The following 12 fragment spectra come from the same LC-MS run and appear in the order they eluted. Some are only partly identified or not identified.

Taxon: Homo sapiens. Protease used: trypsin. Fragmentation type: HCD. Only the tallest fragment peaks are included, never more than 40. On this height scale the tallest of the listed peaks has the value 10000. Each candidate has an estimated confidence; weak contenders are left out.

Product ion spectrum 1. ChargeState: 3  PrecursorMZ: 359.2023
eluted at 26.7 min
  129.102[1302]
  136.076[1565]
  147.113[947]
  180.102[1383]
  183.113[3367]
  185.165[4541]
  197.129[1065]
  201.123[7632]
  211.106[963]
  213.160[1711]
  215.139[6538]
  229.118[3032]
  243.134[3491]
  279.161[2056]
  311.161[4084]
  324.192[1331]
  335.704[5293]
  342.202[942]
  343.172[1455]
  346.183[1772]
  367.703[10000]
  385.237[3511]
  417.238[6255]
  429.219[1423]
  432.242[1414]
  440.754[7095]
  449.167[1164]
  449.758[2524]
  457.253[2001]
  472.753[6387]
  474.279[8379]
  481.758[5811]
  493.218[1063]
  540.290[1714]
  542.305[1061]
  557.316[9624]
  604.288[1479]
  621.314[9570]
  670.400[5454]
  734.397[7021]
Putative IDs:
* IEVLM[Oxidation]NGRK (prob. 99%)
Elemental formula: C45H82N14O14S
Measured neutral mass: 1074.585 Da
Fragment annotation:
367.703: y6++
557.316: y5-CH4SO
621.314: y5
474.279: y4
201.123: EV-CO internal
734.397: y6
215.139: a2
472.753: y8-H2O++
417.238: y7++
481.758: y8++
670.400: y6-CH4SO
335.704: y6-CH4SO++
185.165: VL-CO internal
311.161: y5++
385.237: y7-CH4SO++
243.134: b2
229.118: EV internal
449.758: y8-CH4SO++
279.161: y5-CH4SO++
457.253: y4-NH3
213.160: VL internal
604.288: y5-NH3
324.192: b3-H2O
129.102: y1-H2O
211.106: EV-H2O internal
147.113: y1
342.202: b3

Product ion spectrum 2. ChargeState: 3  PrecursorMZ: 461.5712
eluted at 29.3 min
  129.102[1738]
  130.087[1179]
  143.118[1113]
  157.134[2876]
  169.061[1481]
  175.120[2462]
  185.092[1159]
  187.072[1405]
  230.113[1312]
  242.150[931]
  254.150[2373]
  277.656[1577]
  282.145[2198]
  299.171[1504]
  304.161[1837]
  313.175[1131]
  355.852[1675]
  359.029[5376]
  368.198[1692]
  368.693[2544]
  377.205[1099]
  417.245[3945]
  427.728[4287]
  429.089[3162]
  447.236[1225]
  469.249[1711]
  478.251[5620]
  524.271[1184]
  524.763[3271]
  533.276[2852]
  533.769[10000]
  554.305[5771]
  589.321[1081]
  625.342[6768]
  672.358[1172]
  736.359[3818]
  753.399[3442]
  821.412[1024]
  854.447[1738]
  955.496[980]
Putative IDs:
* Q[Deamidated]GLQTTQAHLER (prob. 70%)
* QGLQ[Deamidated]TTQAHLER (prob. 25%)
Same sequence; the site is what is uncertain.
Measured neutral mass: 1381.692 Da
Fragment annotation, taking the likeliest candidate:
533.769: y9-NH3++
625.342: y5
554.305: y4
478.251: y8++
427.728: y7++
417.245: y3
753.399: y6
533.276: y9-H2O++
368.693: y6-NH3++
175.120: y1
282.145: b3-H2O
304.161: y2
854.447: y7
469.249: y8-H2O++
368.198: y6-H2O++
277.656: y4++
299.171: GLQ internal
169.061: b2-H2O
187.072: b2
230.113: QT internal
313.175: y5++
377.205: y6++
955.496: y8
242.150: LQ internal

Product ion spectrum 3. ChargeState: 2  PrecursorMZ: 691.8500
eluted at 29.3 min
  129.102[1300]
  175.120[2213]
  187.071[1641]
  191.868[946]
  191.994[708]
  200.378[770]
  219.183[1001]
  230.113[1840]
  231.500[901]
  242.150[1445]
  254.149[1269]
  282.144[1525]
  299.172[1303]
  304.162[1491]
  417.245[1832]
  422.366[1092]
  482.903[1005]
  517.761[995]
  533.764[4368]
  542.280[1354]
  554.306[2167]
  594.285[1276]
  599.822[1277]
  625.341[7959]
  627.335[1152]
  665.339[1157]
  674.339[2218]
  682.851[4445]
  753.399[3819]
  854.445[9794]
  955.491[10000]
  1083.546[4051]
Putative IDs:
* Q[Deamidated]GLQTTQAHLER (prob. 85%)
* QGLQTTQAHLER selected as M+1 (prob. 5%)
Either deamidation, or the instrument picked a heavier isotope.
Elemental formula: C57H95N19O21
Measured neutral mass: 1381.685 Da
Fragment annotation, taking the likeliest candidate:
955.491: y8
854.445: y7
625.341: y5
682.851: precursor-H2O++
533.764: y9-NH3++
1083.546: y9
753.399: y6
175.120: y1
554.306: y4
230.113: QT internal
417.245: y3
187.071: b2
282.144: b3-H2O
304.162: y2
242.150: LQ internal
542.280: y9++
299.172: GLQ internal
627.335: y11++

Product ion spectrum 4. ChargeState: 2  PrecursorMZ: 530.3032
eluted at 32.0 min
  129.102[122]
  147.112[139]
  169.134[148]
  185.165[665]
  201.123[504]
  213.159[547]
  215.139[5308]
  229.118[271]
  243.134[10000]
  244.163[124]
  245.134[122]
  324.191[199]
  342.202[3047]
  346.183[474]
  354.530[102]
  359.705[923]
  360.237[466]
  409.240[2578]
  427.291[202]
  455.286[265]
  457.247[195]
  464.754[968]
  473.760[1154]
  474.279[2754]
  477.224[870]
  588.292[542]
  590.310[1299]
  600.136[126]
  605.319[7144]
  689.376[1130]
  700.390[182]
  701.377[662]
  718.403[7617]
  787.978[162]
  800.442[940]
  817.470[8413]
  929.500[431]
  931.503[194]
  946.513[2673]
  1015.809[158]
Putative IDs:
* IEVLMNGRK (prob. 99%)
Elemental formula: C45H82N14O13S
Measured neutral mass: 1058.592 Da
Fragment annotation:
243.134: b2
817.470: y7
718.403: y6
605.319: y5
215.139: a2
342.202: b3
474.279: y4
946.513: y8
409.240: y7++
473.760: y8++
464.754: y8-H2O++
800.442: y7-NH3
359.705: y6++
185.165: VL-CO internal
701.377: y6-NH3
213.159: VL internal
588.292: y5-NH3
201.123: EV-CO internal
360.237: y3
229.118: EV internal
455.286: b4
427.291: a4
324.191: b3-H2O
457.247: b8++
147.112: y1
129.102: y1-H2O

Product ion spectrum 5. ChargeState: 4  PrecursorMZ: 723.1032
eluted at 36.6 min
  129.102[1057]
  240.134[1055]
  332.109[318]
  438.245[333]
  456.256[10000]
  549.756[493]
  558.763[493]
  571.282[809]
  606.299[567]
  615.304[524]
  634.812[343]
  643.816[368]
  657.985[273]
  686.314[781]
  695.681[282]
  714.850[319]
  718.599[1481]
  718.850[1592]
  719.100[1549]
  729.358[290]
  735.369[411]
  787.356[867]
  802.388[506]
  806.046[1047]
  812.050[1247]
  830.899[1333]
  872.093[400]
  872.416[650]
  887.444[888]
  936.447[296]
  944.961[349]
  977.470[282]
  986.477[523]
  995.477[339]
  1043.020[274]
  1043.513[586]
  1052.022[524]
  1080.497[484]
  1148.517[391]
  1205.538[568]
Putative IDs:
* EKQEKDKDDLGPDRFSTLTDDPSPR (prob. 90%)
Elemental formula: C121H193N35O47
Measured neutral mass: 2888.384 Da
Fragment annotation:
456.256: y4
718.850: precursor-NH3++++
719.100: precursor-NH3++++ iso1
718.599: precursor-H2O++++
830.899: y15++
812.050: b21+++
240.134: b2-H2O
887.444: y16++
787.356: y7
571.282: y5
686.314: y6
1043.513: b18-NH3++
606.299: b10-H2O++
615.304: b10++
1052.022: b18++
986.477: b17-H2O++
802.388: y14++
558.763: b9++
549.756: b9-H2O++
735.369: b19+++
643.816: b11++
944.961: b16++
634.812: b11-H2O++
995.477: b17++
438.245: y4-H2O
332.109: TDD internal
936.447: b16-NH3++
1043.020: b18-H2O++

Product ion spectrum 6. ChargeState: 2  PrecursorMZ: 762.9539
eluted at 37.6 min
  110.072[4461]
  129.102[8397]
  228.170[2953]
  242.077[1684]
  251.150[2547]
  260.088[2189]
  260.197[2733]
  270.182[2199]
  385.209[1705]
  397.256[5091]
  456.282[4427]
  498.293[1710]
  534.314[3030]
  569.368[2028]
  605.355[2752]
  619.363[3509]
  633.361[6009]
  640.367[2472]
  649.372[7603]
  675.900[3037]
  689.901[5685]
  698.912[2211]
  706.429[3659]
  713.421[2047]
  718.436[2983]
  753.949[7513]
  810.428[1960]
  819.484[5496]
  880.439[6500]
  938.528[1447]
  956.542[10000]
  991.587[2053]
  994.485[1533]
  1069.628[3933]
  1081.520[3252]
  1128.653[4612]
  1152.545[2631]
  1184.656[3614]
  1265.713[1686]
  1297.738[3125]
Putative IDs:
* VKLDIHTLAHHLK (prob. 99%)
Elemental formula: C70H117N21O17
Measured neutral mass: 1523.893 Da
Fragment annotation:
956.542: y8
129.102: y1-H2O
649.372: y11++
753.949: precursor-H2O++
633.361: b11++
689.901: b12++
819.484: y7
397.256: y3
1128.653: b10
110.072: imm H
456.282: b4
1069.628: y9
706.429: b6
1184.656: y10
1297.738: y11
534.314: y4
718.436: y6
228.170: b2
605.355: y5
260.197: y2
251.150: IH internal
640.367: y11-H2O++
991.587: b9
713.421: y12++
569.368: b5
1265.713: b11
938.528: y8-H2O

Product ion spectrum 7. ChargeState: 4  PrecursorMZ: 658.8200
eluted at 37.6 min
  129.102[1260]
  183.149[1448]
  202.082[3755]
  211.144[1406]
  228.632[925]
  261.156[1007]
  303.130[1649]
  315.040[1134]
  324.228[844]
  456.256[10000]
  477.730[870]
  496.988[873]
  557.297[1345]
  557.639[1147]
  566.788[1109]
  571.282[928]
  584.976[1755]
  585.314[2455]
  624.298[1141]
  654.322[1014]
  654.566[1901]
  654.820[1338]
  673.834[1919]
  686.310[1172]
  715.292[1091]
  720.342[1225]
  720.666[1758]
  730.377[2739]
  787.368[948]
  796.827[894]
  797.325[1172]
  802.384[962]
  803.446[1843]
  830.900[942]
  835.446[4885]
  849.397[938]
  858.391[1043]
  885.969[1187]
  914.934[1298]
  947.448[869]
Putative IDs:
* QEKDKDDLGPDRFSTLTDDPSPR (prob. 90%)
Elemental formula: C110H174N32O43
Measured neutral mass: 2631.251 Da
Fragment annotation:
456.256: y4
654.566: precursor-NH3++++
654.820: precursor-NH3++++ iso1
914.934: b16-NH3++
686.310: y6
858.391: b15-NH3++
802.384: y14++
830.900: y15++
571.282: y5
228.632: y4++
477.730: b8-H2O++

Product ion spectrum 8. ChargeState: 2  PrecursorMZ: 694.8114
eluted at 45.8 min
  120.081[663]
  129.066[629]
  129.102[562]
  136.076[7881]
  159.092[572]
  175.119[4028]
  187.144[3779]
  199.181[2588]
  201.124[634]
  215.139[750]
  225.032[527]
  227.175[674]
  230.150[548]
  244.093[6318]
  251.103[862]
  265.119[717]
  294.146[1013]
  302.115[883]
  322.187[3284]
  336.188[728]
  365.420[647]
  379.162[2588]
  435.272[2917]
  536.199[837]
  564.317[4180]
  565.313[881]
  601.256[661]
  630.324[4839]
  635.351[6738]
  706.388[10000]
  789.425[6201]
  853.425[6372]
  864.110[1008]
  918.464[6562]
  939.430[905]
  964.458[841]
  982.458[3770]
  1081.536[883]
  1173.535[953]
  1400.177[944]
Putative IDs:
* AGDYEM[Oxidation]AAELFR (prob. 99%)
Elemental formula: C60H89N15O21S
Measured neutral mass: 1387.608 Da
Fragment annotation:
706.388: y6
136.076: imm Y
635.351: y5
918.464: y8-CH4SO
853.425: y7
244.093: b3
789.425: y7-CH4SO
564.317: y4
175.119: y1
982.458: y8
322.187: y2
435.272: y3
1081.536: y9-CH4SO
964.458: y8-H2O
536.199: b5
120.081: imm F
129.066: b2

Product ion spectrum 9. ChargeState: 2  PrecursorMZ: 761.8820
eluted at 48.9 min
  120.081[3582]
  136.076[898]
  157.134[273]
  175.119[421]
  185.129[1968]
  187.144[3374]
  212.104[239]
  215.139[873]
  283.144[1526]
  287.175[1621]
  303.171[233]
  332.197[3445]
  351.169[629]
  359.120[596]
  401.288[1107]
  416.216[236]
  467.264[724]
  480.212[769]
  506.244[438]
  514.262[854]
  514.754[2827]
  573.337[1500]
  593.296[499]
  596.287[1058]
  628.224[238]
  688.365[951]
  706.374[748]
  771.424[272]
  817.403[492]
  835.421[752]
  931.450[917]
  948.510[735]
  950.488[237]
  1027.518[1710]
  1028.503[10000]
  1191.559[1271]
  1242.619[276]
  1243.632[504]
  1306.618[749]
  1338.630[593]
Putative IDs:
* LAFYPNQ[Deamidated]DGDILR (prob. 90%)
* LAFYPN[Deamidated]QDGDILR (prob. 5%)
Same sequence; the site is what is uncertain.
Elemental formula: C69H103N17O22
Measured neutral mass: 1521.749 Da
Fragment annotation, taking the likeliest candidate:
1028.503: y9
120.081: imm F
332.197: b3
514.754: y9++
185.129: b2
573.337: y5
1191.559: y10
401.288: y3
596.287: y10++
688.365: y6
931.450: y8
136.076: imm Y
359.120: NQ[Deamidated]D internal
1338.630: y11
817.403: y7
506.244: y9-NH3++
175.119: y1
157.134: a2
212.104: PN internal
628.224: PNQ[Deamidated]DGD internal

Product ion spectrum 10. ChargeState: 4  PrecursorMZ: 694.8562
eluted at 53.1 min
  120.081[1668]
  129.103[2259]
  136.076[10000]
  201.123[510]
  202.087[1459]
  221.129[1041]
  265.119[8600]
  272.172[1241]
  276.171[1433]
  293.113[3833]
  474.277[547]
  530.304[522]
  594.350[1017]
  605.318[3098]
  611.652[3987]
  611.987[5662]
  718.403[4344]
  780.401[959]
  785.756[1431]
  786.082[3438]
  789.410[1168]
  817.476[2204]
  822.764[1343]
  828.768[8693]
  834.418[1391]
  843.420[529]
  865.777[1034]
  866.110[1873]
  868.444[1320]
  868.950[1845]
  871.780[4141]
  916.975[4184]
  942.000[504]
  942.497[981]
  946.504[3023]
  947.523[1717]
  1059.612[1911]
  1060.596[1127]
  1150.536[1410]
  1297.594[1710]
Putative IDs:
* YEESDLERGYTVFKIEVLMNGRK (prob. 90%)
Elemental formula: C123H194N32O39S
Measured neutral mass: 2775.396 Da
Fragment annotation:
136.076: imm Y
828.768: y21+++
265.119: a2
718.403: y6
871.780: y22+++
293.113: b2
605.318: y5
946.504: y8
129.103: y1-H2O
817.476: y7
947.523: y16-NH3++
120.081: imm F
276.171: FK internal
785.756: y20+++
594.350: y10++
474.277: y4
530.304: y9++
201.123: TV internal

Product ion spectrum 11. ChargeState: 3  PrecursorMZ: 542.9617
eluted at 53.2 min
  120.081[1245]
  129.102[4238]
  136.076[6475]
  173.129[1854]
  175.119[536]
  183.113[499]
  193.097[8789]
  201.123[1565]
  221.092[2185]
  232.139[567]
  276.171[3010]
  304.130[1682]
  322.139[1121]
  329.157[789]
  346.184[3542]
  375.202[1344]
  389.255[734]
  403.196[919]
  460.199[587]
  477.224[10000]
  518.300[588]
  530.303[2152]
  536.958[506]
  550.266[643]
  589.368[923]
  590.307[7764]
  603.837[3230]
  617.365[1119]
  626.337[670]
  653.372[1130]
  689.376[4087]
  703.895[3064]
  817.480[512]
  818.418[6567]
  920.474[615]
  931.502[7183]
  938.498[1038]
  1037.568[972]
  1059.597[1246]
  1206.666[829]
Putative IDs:
* GYTVFKIEVLMNGR (prob. 99%)
Elemental formula: C74H119N19O20S
Measured neutral mass: 1625.863 Da
Fragment annotation:
477.224: y4
193.097: a2
590.307: y5
931.502: y8
818.418: y7
136.076: imm Y
689.376: y6
346.184: y3
603.837: y10++
703.895: y12++
276.171: FK internal
221.092: b2
530.303: y9++
173.129: TV-CO internal
304.130: b3-H2O
201.123: TV internal
1059.597: y9
120.081: imm F
653.372: y11++
322.139: b3
938.498: b8
1037.568: b9
403.196: b4-H2O
1206.666: y10
329.157: y3-NH3
389.255: FKI internal
550.266: b5-H2O
518.300: FKIE internal
460.199: y4-NH3
232.139: y2
175.119: y1
536.958: precursor-H2O+++
183.113: TV-H2O internal

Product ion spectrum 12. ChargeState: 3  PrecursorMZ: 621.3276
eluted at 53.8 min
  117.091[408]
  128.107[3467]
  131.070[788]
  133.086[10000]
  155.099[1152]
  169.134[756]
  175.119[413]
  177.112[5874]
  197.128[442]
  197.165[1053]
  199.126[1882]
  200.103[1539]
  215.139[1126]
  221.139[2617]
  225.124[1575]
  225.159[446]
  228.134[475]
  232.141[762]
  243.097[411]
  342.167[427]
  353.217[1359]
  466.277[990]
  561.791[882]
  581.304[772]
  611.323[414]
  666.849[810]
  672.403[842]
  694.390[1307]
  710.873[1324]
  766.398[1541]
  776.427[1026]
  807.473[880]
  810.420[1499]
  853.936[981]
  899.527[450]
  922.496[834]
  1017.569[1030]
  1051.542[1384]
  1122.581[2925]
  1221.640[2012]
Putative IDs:
* [Acetyl]-LSAQAQVAEDILDKYR (prob. 99%)
Elemental formula: C81H132N22O28
Measured neutral mass: 1860.961 Da
Fragment annotation:
128.107: a1
1122.581: y9
1221.640: y10
225.124: b2-H2O
766.398: y13-NH3++
200.103: AQ internal
810.420: y14++
1051.542: y8
710.873: y12++
694.390: y5
215.139: a2
466.277: y3
853.936: y15++
561.791: y9++
807.473: y6
922.496: y7
666.849: y11-NH3++
581.304: y4
228.134: QV internal
611.323: y10++
175.119: y1